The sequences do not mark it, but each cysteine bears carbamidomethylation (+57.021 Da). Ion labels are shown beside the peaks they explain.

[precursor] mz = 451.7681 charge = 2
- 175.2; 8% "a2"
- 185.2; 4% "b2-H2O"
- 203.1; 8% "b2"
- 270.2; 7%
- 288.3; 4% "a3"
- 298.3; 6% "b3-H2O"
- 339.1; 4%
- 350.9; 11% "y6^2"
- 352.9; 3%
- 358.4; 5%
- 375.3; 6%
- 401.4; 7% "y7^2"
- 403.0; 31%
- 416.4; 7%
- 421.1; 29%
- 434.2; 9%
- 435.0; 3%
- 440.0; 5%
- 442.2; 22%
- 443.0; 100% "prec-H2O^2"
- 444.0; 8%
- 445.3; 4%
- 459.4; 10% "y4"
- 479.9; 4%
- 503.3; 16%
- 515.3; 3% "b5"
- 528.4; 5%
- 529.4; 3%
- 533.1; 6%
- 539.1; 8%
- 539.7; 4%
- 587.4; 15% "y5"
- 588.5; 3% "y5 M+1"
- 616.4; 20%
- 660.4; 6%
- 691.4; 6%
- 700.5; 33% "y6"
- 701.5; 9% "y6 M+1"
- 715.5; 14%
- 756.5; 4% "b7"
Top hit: TTLQAQIK (99%)
PTMs: none | Formula: C39H71N11O13 | Calculated mass: 901.5233 Da | Mass error: -1.8 ppm | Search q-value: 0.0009 | Observed mass: 901.522 Da | Residues whose order the peaks leave open: Q6-I7

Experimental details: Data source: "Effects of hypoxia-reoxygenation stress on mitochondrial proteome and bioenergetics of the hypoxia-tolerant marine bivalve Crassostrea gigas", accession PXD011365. Sampled organism(s): Magallana gigas. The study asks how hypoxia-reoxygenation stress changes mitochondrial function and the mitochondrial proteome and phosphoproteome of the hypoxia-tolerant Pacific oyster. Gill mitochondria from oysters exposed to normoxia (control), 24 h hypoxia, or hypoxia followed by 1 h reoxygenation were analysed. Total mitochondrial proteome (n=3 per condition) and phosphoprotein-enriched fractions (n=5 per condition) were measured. Recorded for this sample: material: gill mitochondria; extract: phosphoprotein-enriched mitochondrial proteins. The proteins had been digested by trypsin. MS2 resolution: low (0.5 m/z tolerance).